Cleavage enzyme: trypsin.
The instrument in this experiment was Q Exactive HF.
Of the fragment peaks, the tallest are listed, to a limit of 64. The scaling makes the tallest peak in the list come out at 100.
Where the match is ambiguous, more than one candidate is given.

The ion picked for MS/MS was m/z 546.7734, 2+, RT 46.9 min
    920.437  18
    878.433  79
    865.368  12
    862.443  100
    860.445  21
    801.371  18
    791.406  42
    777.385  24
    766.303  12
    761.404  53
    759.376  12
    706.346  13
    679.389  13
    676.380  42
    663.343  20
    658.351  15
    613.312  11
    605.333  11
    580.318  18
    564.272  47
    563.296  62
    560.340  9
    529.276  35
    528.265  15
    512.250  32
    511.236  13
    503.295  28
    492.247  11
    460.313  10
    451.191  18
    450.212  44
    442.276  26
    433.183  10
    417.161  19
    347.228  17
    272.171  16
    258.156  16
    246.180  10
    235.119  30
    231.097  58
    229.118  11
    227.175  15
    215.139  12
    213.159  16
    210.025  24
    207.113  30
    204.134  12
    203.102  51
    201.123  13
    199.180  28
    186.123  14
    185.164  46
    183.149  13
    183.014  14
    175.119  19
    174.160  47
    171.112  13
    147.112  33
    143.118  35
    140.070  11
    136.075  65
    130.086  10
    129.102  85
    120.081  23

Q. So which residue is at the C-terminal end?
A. Residue: arginine (R).

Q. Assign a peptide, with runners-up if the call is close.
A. TEADIIGSMR [near certain, 99%]

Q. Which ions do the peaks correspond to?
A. 862.443 = y8, 563.296 = y5, 231.097 = b2, 203.102 = a2, 450.212 = y4, 676.380 = y6, 791.406 = y7, 417.161 = b4, 175.119 = y1, 433.183 = y4-NH3

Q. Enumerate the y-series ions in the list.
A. y1, y4, y5, y6, y7 and y8.

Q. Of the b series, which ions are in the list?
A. b2 and b4.

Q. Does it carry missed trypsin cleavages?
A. None.